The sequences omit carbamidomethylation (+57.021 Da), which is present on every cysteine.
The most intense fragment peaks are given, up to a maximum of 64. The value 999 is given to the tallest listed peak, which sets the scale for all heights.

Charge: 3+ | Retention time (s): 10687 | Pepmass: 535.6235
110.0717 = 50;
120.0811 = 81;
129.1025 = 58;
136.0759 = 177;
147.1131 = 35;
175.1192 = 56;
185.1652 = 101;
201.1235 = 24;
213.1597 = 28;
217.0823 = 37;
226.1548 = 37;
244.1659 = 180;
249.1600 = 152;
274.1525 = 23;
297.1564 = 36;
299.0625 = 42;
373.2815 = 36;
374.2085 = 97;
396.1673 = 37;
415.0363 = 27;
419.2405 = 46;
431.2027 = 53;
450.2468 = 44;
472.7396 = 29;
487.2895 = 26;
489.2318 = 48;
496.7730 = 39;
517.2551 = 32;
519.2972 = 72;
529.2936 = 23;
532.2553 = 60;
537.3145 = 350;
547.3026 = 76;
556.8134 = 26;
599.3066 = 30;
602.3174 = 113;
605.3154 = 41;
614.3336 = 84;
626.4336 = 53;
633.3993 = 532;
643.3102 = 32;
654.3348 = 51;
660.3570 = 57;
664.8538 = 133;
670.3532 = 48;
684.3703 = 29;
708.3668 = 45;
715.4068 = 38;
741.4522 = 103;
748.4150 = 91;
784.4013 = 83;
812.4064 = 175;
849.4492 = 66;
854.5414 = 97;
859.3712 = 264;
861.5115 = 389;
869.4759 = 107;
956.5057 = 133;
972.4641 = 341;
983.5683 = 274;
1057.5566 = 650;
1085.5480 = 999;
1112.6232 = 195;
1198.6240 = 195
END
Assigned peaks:
129.1025	y1-H2O
136.0759	immonium Y
147.1131	y1
226.1548	y2-H2O
244.1659	y2
249.1600	a2
556.8134	y9++
605.3154	y10-H2O++
614.3336	y10++
626.4336	y5
664.8538	y11++
741.4522	y6
854.5414	y7
1112.6232	y9
Top hit: YLTDEELDRLLPK
Confidence in the match: 0.99
PTMs: none
Calculated mass: 1603.8457 Da
Share of listed intensity explained: 18%
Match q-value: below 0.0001
Source protein: Putative U2 small nuclear ribonucleoprotein family protein (BN1205_044490, B9QFB9)
Residues: 451-463
Neutral mass: 1603.849 Da
Stretches of unproven order: Y1-L2, R9-L11

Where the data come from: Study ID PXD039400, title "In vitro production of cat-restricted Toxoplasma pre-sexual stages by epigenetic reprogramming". Species listed for the study: Homo sapiens and Toxoplasma gondii RH. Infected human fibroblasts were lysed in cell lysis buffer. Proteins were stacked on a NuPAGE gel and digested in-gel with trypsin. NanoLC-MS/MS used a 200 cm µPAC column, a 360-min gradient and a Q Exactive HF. Sample conditions: strain: RH AP2XII-1 mAID / AP2XI-2 mAID; material: infected human foreskin fibroblast cells; genotype: AP2XII-1 and AP2XI-2 conditional double knockdown (auxin-inducible degron); treatment: indole-3-acetic acid (AP2 depletion); time: 48 h; medium: DMEM with 10% fetal bovine serum. The sample was digested using trypsin. Instrument for these spectra: Q Exactive HF.